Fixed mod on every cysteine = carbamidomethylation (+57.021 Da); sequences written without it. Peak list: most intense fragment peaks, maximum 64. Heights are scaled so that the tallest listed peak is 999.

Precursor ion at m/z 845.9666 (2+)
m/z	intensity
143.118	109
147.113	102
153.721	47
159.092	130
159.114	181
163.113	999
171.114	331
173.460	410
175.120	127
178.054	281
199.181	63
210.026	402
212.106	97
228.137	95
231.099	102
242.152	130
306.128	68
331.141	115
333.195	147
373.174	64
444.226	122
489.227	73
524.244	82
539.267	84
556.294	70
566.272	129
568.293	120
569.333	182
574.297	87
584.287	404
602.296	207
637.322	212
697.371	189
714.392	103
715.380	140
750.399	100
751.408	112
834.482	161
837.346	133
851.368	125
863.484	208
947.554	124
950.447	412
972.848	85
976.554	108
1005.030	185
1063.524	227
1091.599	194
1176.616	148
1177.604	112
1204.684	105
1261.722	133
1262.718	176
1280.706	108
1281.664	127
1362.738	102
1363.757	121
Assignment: VAASTGIDLLLLDDFK
Confidence: 0.99
Other contenders: none found
Modified residues: none; Formula: C77H127N17O25; Monoisotopic mass: 1689.9189 Da; Precursor mass error: -0.2 ppm; Share of listed intensity explained: 22%; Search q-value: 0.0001; Source protein: Calcium uniporter protein, mitochondrial (MCU, Q8NE86); Position in protein: 135-150
Fragment assignments:
171.11,b2
637.32,y5
863.48,y7
1091.60,y9
1262.72,y11 isotope
1261.72,y11
242.15,b3
143.12,a2
976.55,y8
1204.68,y10
1362.74,y12
147.11,y1
750.40,y6
524.24,y4

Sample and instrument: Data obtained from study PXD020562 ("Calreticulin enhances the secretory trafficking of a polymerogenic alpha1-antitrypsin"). The specimen is from Homo sapiens. Recorded for this sample: strain: Huh7.5; material: hepatoma cells; treatment: transfected with eYFP-ATZ; extract: GFP-Trap pull-down of eYFP-ATZ. Proteolysis was carried out with trypsin. Tandem mass spectra were obtained by HCD.